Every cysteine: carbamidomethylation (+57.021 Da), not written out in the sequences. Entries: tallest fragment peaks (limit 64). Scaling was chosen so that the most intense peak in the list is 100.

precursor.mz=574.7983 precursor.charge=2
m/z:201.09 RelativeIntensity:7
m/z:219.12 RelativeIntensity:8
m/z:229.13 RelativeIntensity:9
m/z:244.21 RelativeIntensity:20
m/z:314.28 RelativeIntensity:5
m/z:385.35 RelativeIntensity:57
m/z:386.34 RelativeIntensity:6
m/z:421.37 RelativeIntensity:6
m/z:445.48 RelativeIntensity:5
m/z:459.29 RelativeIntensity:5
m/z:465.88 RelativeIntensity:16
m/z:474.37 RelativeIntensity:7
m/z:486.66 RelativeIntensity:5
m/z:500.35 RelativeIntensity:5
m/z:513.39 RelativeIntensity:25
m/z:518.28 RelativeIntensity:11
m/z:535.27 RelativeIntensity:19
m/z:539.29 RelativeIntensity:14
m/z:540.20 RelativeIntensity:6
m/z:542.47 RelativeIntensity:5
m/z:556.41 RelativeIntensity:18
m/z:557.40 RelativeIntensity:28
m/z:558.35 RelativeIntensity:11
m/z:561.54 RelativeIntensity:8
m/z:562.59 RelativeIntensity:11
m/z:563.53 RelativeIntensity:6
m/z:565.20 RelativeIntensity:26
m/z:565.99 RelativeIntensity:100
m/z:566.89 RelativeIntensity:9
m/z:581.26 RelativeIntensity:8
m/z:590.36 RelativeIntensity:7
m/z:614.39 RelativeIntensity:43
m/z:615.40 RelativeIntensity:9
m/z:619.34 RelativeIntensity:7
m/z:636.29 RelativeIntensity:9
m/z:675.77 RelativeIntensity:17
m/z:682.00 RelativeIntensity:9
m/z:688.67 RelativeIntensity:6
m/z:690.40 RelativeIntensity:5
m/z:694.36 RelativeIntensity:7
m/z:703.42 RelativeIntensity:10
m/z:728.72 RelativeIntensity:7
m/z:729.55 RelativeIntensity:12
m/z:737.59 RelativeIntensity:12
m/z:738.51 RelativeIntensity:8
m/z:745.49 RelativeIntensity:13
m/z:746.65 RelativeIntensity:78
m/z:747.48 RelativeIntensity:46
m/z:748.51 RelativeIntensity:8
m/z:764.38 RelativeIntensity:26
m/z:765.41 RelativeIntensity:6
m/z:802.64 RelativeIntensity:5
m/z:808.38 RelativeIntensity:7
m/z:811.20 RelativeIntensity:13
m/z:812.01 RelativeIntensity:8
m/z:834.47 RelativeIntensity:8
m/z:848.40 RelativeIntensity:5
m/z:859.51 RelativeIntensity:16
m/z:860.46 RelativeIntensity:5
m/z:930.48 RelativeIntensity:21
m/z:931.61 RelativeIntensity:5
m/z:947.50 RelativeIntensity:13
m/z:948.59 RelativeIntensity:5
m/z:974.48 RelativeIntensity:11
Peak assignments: b2-H2O+ at 201.09 | b2+ at 219.12 | y3+ at 385.35 | y8++ at 465.88 | y4+ at 513.39 | b5-NH3+ at 518.28 | b5+ at 535.27 | y9++ at 539.29 | prec-H2O++ at 565.99 | y5+ at 614.39 | y5+ isotope at 615.40 | b6-NH3+ at 619.34 | b6+ at 636.29 | y6+ at 745.49 | b7+ at 764.38 | b7+ isotope at 765.41 | y7+ at 859.51 | y7+ isotope at 860.46 | y8+ at 930.48 | y8+ isotope at 931.61 | b9+ at 974.48
First choice: AFANMTQPIR, secure, 99%
Modified residues: none
Theoretical neutral mass: 1147.5808 Da
Precursor error: +1.1 ppm
Bonds covered: 8 of 9
Residues the ladder does not order: P8-I9

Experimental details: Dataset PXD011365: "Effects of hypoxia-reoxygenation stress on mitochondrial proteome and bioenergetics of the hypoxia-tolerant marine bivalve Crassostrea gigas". The analysed material came from Magallana gigas. Enzyme used for proteolysis: trypsin. Fragment tolerance: 0.5 m/z.